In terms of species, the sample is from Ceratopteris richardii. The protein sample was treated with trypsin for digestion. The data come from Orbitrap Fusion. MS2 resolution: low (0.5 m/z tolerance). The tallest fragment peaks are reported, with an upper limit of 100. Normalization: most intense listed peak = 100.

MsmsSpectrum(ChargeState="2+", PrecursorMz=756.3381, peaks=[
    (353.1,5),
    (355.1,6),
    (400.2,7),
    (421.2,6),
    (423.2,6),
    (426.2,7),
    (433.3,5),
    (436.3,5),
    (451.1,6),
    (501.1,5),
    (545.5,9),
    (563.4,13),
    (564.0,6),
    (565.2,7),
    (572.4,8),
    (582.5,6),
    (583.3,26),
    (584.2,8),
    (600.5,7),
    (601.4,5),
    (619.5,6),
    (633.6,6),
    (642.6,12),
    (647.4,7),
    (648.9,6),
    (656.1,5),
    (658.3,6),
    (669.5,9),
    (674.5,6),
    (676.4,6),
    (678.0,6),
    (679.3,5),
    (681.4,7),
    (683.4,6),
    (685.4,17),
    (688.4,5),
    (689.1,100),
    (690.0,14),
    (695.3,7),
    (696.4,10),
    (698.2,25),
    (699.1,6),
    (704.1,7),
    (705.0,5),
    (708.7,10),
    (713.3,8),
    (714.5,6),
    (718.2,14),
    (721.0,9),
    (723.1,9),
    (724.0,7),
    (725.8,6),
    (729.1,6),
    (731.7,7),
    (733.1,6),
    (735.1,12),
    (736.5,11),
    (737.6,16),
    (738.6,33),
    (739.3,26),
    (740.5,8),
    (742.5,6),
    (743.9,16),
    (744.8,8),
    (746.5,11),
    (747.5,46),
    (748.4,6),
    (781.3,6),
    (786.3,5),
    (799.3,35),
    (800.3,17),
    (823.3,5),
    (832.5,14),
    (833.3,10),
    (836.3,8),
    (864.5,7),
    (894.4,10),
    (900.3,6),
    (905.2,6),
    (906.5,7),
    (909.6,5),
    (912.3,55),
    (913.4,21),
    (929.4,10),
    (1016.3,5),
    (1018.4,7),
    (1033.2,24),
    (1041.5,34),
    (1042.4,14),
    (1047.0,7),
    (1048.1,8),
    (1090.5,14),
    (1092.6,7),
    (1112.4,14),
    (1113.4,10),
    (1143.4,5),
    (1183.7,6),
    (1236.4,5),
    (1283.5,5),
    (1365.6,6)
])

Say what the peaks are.
y(3) +C(cam)EK at 436.3, y(4) +F at 583.3, y(5) +D at 698.2, y(6) +T at 799.3, y(7) +L at 912.3, y(8) +E at 1041.5, y(9) +A at 1112.4, y(11) +GN at 1283.5, b(4) at 400.2, b(7) +AEL at 713.3, b(9) +TD at 929.4, b(12) +FC(cam)E at 1365.6, y(4)-H2O at 565.2, y(6)-H2O at 781.3, b(7)-H2O at 695.3, prec-H2O 2+ at 747.5, y(4) iso1 at 584.2, y(5) iso1 at 699.1, y(6) iso1 at 800.3, y(7) iso1 at 913.4, y(8) iso1 at 1042.4, y(9) iso1 at 1113.4

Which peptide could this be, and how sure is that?
1. LDGNAELTDFC(cam)EK - 0.99

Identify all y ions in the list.
y3, y4, y5, y6, y7, y8, y9 and y11.

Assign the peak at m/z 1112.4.
m/z 1112.4 corresponds to y(9), i.e. the last 9 residues (AELTDFCEK), charge 1+.